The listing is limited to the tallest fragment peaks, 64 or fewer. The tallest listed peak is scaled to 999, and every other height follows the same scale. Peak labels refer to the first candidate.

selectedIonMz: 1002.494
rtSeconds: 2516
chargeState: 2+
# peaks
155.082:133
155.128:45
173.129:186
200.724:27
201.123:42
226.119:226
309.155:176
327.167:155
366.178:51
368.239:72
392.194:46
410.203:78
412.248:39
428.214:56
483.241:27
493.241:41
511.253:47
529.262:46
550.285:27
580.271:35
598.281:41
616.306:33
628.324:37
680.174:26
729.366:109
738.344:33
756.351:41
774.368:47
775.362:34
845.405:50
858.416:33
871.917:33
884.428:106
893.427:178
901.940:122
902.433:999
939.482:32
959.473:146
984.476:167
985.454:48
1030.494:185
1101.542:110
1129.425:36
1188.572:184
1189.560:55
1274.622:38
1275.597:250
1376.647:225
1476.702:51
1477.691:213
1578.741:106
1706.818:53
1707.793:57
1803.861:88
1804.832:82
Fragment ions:
y1	155.128
y3	368.239
y7	858.416
y8	959.473
y9	1030.494
y10	1101.542
y11	1188.572
y14	1477.691
y15	1578.741
y17	1706.818
y18	1803.861
y18++	902.433
b2	201.123
b7	628.324
b8	729.366
b14	1275.597
b15	1376.647
y17-NH3++	845.405
y18-H2O++	893.427
a2	173.129
internal-PG	155.082
internal-PGA	226.119
internal-PGAT	327.167
internal-PGATT	428.214
internal-PGATTT	529.262
Ranked matches:
  TVPGATTTSSAATETMENVK[Label:13C(6)15N(2)] (confidence 99%)
PTMs: a heavy SILAC label on K20 | Monoisotopic mass: 2002.9608 Da | Intensity explained: 70% | Bonds covered: 15 of 19 | Residues whose order the peaks leave open: T1-V2, G4-A5, M16-E17, N18-V19

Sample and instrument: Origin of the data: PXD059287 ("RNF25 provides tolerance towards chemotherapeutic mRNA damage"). This sample is of Homo sapiens origin. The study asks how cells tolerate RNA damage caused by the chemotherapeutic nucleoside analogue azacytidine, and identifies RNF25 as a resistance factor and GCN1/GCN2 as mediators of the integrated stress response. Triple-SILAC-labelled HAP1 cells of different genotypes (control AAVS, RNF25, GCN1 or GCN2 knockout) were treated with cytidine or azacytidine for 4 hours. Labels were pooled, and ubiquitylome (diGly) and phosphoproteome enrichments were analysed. Digested with trypsin. The instrument in this experiment was Q Exactive Plus; ions were fragmented by HCD.